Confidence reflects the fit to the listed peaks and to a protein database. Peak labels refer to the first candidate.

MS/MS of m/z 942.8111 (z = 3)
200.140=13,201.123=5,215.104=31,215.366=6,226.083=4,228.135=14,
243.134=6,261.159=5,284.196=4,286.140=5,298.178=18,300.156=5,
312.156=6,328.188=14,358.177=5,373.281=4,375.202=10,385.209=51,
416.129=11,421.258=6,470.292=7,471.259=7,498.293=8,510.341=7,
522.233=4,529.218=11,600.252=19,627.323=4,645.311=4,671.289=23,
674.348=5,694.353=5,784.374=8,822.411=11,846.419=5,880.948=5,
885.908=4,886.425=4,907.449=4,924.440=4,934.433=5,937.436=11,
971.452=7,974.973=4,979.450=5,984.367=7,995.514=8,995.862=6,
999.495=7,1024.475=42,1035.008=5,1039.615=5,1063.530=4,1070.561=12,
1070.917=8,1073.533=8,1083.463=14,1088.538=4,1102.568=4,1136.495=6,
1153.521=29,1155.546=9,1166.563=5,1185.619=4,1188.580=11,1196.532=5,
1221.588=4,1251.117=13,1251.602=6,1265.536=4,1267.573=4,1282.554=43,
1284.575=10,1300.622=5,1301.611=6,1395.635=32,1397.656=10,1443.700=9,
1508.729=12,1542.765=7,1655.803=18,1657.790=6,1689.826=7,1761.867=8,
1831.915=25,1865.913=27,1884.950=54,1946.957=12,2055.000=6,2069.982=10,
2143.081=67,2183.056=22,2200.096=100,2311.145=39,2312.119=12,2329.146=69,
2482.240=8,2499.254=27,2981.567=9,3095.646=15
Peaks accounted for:
b2 215.10
internal IE 243.13
internal LGI 284.20
internal VDA 286.14
internal GIE 300.16
internal PVD 312.16
b3 328.19
y3 373.28
b4 385.21
b5 498.29
y4 510.34
y14²⁺ 880.95
b10 995.51
y8 1039.62
y18-NH3²⁺ 1063.53
y11 1443.70
y15 1831.92
y16 1946.96
y18 2143.08
y19-NH3 2183.06
y19 2200.10
y20-H2O 2311.15
y20-NH3 2312.12
y20 2329.15
y22-NH3 2482.24
y22 2499.25
Plausible peptides:
- DVLGIEGPVDAAFVC(cam)EDHH(cam)VVHIIK (35%)
- DVLGIEGPVDAAFVC(cam)EDH(cam)HVVHIIK (35%)
- something else (30%)
Positional isomers that this scan does not fully resolve.
Precursor neutral mass: 2825.411 Da

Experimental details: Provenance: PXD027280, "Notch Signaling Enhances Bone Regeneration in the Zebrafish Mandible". Sampled organism(s): Danio rerio. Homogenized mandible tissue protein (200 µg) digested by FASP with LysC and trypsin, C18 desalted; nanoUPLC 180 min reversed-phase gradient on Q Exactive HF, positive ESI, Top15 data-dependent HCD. Enzymatic digestion was performed using trypsin. Spectrometer: Q Exactive HF. These are deconvoluted peaks, so an ion of higher charge, the precursor included, can appear at its 1+ m/z.